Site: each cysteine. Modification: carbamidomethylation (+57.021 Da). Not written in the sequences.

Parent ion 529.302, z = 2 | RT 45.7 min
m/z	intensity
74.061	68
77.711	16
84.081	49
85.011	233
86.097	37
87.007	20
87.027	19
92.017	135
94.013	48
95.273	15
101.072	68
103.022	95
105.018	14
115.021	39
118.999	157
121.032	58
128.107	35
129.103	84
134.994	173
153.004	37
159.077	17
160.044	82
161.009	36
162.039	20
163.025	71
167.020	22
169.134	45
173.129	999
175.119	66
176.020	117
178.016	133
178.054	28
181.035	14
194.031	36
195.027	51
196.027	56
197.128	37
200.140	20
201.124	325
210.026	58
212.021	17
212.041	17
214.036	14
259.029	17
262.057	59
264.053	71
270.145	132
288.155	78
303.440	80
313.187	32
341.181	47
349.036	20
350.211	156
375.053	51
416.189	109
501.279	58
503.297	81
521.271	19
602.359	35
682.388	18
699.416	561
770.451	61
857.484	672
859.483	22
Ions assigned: {"74.061": "a1", "101.072": "imm. Q", "159.077": "internal-SA", "169.134": "internal-PV-28", "173.129": "a2", "175.119": "y1", "197.128": "internal-PV", "201.124": "b2", "270.145": "b3-18", "288.155": "b3", "341.181": "b4-18", "350.211": "y6(2+)", "503.297": "y4", "602.359": "y5", "682.388": "y6-17", "699.416": "y6", "770.451": "y7", "857.484": "y8"}
Best hit: TVSAPVVQTR
Probability: 99%
Chemical formula: C45H80N14O15 | Bonds covered: 6 of 9 | Protein: Uncharacterized protein (Dvir\GJ10887, B4M473) | Location: 445-454 | Protein's organism: Drosophila virilis | Neutral mass: 1056.589 Da | Stretches of unproven order: T1-V2, V7-T9

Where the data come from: Sample species: Drosophila virilis. The sample: treatment: FLAG pull-down of MSL2vir-FLAG; extract: anti-FLAG affinity purification, on-bead tryptic digest. Proteins were cut into peptides with trypsin. Acquired on Q Exactive HF with HCD.